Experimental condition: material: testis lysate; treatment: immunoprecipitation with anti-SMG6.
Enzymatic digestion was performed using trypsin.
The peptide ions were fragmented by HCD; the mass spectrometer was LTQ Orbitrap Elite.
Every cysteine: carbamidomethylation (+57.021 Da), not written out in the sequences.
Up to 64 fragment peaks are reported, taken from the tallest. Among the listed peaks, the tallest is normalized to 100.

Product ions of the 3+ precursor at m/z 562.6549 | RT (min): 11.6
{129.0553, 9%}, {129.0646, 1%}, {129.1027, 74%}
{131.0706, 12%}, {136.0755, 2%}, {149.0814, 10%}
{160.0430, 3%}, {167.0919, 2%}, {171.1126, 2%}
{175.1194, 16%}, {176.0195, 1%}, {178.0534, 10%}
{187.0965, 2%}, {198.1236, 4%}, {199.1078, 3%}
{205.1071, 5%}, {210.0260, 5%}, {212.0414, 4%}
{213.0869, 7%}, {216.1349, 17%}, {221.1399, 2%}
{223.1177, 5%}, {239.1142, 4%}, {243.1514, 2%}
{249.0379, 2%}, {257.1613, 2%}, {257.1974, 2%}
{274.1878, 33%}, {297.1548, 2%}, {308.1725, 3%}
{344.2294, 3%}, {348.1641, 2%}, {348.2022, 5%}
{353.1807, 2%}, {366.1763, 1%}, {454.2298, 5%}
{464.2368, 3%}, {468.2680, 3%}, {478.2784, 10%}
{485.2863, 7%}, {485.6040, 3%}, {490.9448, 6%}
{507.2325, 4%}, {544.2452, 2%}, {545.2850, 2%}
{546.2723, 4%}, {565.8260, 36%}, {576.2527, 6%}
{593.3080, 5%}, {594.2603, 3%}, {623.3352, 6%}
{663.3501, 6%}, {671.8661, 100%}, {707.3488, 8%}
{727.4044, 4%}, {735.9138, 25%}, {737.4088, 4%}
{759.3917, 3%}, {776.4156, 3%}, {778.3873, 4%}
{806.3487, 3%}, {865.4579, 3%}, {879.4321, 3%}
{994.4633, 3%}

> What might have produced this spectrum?
SKKPDLQIYQPGRR
How sure: 99%

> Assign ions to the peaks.
136.08 → imm. Y
175.12 → y1
198.12 → b2-H2O
199.11 → b2-NH3
213.09 → int. PD
216.13 → b2
243.15 → y4²⁺
257.20 → int. KK
344.23 → b3
454.23 → int. PDLQ
468.27 → y4-NH3
490.94 → y12³⁺
565.83 → y9²⁺
623.34 → y10²⁺
663.35 → y11-NH3²⁺
671.87 → y11²⁺
727.40 → y12-NH3²⁺
735.91 → y12²⁺
759.39 → y6-NH3
776.42 → y6